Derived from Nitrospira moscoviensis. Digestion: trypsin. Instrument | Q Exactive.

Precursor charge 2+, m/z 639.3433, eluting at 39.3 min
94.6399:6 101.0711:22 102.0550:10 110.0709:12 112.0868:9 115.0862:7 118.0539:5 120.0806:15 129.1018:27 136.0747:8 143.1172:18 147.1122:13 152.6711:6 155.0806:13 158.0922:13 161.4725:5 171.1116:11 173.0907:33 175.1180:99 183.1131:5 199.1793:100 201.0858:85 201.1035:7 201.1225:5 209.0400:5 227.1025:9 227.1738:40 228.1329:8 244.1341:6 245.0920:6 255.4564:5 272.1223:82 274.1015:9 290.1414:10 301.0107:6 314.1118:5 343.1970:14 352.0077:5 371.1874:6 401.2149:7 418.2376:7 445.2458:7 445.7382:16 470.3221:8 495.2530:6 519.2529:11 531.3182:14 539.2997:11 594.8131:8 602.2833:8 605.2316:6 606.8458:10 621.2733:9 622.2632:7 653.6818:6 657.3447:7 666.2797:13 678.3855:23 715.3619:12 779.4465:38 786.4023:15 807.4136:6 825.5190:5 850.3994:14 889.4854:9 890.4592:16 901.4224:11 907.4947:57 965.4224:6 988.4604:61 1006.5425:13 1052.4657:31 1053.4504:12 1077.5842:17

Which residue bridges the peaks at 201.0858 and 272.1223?
For a gap of 71.0365, the match is alanine (A), with residue mass 71.0371.

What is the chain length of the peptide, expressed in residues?
The peptide has 11 residues.

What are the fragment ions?
175.12: y_1 +R
290.14: y_2 +D
418.24: y_3 +K
531.32: y_4 +L
678.39: y_5 +F
779.45: y_6 +T
907.49: y_7 +Q
1006.54: y_8 +V
1077.58: y_9 +A
539.30: y_9(2+)
201.09: b_2 +AE
272.12: b_3 +A
371.19: b_4 +V
158.09: y_1-NH3
401.21: y_3-NH3
889.49: y_7-H2O
890.46: y_7-NH3
445.25: y_7-H2O(2+)
445.74: y_7-NH3(2+)
594.81: y_10-H2O(2+)
173.09: a_2
343.20: a_4
143.12: AV-CO internal
171.11: AV internal
228.13: VQ internal
101.07: imm. Q
102.06: imm. E
112.09: imm. R-NH3
120.08: imm. F

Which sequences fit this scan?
{"AEAVQTFLKDR": 0.99}

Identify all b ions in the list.
b2, b3 and b4.

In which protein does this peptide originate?
Proteasome subunit alpha (prcA, A0A0K2GH61), residues 160 to 170.

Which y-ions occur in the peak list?
y1, y2, y3, y4, y5, y6, y7, y8 and y9.

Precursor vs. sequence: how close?
-4.3 ppm, based on a calculated m/z of 639.3461.